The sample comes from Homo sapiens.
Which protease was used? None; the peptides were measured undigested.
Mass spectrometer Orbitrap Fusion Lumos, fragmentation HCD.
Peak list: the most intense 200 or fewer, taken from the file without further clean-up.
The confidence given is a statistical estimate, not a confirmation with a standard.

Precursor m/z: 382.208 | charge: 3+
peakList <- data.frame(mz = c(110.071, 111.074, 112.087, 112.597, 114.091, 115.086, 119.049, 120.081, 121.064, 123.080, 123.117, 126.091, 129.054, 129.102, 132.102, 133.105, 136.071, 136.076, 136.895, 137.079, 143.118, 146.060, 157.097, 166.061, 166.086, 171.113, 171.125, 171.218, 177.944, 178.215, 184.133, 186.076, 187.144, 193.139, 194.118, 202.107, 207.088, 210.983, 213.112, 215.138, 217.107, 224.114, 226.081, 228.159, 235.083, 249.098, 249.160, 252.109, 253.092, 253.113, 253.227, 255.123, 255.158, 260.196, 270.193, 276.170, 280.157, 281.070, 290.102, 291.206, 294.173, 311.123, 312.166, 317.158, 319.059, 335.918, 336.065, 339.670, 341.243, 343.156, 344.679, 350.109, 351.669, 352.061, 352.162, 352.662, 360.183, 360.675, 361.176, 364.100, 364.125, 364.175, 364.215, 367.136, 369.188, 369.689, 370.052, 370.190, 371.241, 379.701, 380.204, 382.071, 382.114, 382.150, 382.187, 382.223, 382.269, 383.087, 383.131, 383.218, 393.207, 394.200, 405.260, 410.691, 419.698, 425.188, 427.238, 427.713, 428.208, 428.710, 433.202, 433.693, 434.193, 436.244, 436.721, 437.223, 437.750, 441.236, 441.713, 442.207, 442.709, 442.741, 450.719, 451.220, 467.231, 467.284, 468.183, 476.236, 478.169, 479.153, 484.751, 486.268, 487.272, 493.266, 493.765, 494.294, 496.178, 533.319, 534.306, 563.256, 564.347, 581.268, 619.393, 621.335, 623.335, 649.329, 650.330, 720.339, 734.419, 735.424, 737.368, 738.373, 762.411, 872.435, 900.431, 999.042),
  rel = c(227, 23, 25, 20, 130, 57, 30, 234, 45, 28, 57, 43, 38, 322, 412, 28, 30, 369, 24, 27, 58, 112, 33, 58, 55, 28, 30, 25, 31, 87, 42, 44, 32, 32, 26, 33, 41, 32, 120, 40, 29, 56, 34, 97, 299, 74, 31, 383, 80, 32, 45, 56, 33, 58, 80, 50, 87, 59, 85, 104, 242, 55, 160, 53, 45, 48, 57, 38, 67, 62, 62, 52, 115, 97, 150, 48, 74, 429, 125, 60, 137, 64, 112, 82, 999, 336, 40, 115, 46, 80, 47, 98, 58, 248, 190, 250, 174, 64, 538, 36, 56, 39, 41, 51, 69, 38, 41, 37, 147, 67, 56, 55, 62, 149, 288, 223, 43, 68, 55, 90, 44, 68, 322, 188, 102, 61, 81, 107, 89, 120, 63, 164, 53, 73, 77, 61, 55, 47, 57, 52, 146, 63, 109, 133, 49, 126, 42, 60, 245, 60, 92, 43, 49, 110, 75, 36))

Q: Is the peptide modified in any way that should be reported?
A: Negative.

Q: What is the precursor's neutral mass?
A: It comes to 1143.602 Da, via (m/z − 1.00728) × 3.

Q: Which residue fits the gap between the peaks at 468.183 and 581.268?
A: The separation is 113.085, consistent with leucine or isoleucine (L/I) at residue mass 113.084.

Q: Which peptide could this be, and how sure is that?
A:
#1 NHDTLRYLL (high, 99%)

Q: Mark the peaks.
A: 369.188 = b6^2; 360.675 = b6-NH3^2; 132.102 = y1; 252.109 = b2; 136.076 = imm. Y; 369.689 = b6^2 M+1; 450.719 = b7^2; 235.083 = b2-NH3; 110.071 = imm. H; 451.220 = b7^2 M+1; 486.268 = int. DTLR; 564.347 = y4; 114.091 = y1-H2O; 361.176 = b6-NH3^2 M+1; 370.190 = b6^2 M+2; 872.435 = a7; 737.368 = b6; 442.207 = b7-NH3^2; 367.136 = b3; 468.183 = b4; 900.431 = b7; 360.183 = b6-H2O^2; 581.268 = b5; 720.339 = b6-NH3; 534.306 = int. TLRY; 224.114 = a2; 441.713 = b7-H2O^2; 487.272 = int. DTLR M+1; 563.256 = b5-H2O; 350.109 = b3-NH3; 371.241 = int. TLR; 442.709 = b7-NH3^2 M+1; 738.373 = b6 M+1; 226.081 = b4-NH3^2; 253.113 = b2 M+1; 133.105 = y1 M+1; 137.079 = imm. Y M+1; 112.087 = imm. R-NH3; 111.074 = imm. H M+1

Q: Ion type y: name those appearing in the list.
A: y1 and y4.